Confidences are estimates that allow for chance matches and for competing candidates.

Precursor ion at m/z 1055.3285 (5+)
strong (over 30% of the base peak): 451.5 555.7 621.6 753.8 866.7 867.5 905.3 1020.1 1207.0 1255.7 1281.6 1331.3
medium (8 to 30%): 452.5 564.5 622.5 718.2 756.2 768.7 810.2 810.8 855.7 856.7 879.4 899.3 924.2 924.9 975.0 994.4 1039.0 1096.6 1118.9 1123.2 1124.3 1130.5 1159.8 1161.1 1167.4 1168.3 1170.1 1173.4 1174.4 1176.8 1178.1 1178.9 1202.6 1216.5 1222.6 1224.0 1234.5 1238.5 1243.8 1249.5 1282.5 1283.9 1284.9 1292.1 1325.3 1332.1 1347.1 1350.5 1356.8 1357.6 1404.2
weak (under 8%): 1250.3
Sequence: (tmtpro)-TASIK(tmtpro)PEVALLDTQDM(ox)ENMSDDDGWEFVNLGDQQSFGIK(tmtpro) [0.55]; (tmtpro)-TASIK(tmtpro)PEVALLDTQDMENM(ox)SDDDGWEFVNLGDQQSFGIK(tmtpro) [0.45]
Interpreted peaks (first sequence): 451.5 -> y(1) | 452.5 -> y(1) isotope | 555.7 -> b(5)++ | 564.5 -> y(2) or b(3) | 621.6 -> y(3) | 622.5 -> y(3) isotope | 718.2 -> b(8)++ | 753.8 -> b(9)++ | 756.2 -> y(11)++ | 768.7 -> y(4) | 810.2 -> b(10)++ | 855.7 -> y(5) | 856.7 -> y(5) isotope | 866.7 -> b(11)++ | 879.4 -> y(13)++ | 924.2 -> b(12)++ | 975.0 -> b(13)++ | 1039.0 -> b(14)++ | 1096.6 -> b(15)++ | 1170.1 -> b(16)++ | 1207.0 -> b(6) | 1234.5 -> b(17)++ | 1281.6 -> y(20)++ | 1283.9 -> y(9) | 1284.9 -> y(9) isotope | 1356.8 -> b(19)++

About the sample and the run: The biological source of the sample is Homo sapiens. Sample conditions: strain: Ramos; material: cells. Protein digestion was performed with trypsin. How were the ions fragmented? By CID. Expect fragment mass errors of up to 0.5 m/z.